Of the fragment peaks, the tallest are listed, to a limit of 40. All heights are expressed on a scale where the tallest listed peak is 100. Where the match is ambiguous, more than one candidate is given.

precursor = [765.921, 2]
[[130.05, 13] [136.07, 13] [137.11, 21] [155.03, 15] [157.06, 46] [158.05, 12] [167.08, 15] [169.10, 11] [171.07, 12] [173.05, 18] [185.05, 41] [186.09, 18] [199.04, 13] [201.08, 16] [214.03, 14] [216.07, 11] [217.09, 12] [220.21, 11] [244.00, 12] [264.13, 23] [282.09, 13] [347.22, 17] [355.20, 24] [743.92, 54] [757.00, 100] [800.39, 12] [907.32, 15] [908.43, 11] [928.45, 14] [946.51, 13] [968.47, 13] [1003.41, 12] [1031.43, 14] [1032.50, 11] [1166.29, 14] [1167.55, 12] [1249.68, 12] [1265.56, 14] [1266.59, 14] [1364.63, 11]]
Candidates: {"R[Label:13C(6)15N(4)]VVYSAFLMATPR[Label:13C(6)15N(4)]": 0.99}
PTMs: a heavy SILAC label on R1 and a heavy SILAC label on R13
Monoisotopic mass: 1529.8291 Da
Matched intensity: 40%
Backbone bonds with an ion: 6 of 12
Protein match: 116 kDa U5 small nuclear ribonucleoprotein component (EFTUD2, Q15029)
Position in protein: 814-826
Protein's organism: Homo sapiens
Observed mass: 1529.827 Da
Order not shown by the fragments: V3-Y4, S5-L8, M9-T11
Peak assignments:
- 757.00: prec-H2O++
- 185.05: y1
- 264.13: y2-H2O
- 347.22: b3-H2O
- 167.08: y1-H2O
- 928.45: b8-H2O
- 1265.56: y11
- 946.51: b8
- 282.09: y2
- 136.07: imm Y
- 1249.68: b11
- 1003.41: y9
- 1364.63: y12

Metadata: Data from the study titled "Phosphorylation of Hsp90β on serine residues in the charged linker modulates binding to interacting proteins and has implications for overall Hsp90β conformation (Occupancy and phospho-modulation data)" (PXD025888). Source organism: Homo sapiens. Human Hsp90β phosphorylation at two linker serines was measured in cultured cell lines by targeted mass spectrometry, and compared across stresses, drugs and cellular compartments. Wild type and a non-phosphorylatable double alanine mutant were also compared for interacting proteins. The instrument was Orbitrap Fusion. Low-resolution MS/MS; allow 0.5 m/z on fragment masses.